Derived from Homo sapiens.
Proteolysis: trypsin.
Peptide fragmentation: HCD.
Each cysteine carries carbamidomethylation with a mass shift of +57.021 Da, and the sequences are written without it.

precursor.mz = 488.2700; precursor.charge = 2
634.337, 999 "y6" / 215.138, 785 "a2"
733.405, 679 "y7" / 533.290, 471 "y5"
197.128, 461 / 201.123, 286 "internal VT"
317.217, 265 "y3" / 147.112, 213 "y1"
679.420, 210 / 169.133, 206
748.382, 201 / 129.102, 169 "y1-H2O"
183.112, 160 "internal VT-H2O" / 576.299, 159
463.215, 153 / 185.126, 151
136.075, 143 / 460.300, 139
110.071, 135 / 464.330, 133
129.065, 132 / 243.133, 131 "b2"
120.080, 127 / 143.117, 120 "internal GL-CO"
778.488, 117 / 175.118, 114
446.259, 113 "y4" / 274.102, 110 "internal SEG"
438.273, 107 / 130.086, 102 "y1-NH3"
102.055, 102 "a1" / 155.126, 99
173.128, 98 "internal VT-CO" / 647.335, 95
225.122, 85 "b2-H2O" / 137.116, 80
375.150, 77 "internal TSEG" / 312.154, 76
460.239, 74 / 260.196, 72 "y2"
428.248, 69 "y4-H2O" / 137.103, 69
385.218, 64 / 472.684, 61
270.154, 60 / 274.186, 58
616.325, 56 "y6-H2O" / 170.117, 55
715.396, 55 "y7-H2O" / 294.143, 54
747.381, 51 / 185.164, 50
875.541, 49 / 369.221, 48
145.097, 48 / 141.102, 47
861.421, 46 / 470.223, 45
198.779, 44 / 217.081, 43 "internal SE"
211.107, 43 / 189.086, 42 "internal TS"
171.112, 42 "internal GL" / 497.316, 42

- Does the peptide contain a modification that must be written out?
  Negative.

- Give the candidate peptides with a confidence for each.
  EIVTSEGLK
Probability correct: 0.99

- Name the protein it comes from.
  E3 ubiquitin-protein ligase SHPRH (SHPRH, Q149N8), residues 337 to 345.

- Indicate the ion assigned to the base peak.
  m/z 634.337 is y6: the last 6 residues (TSEGLK), charge 1+.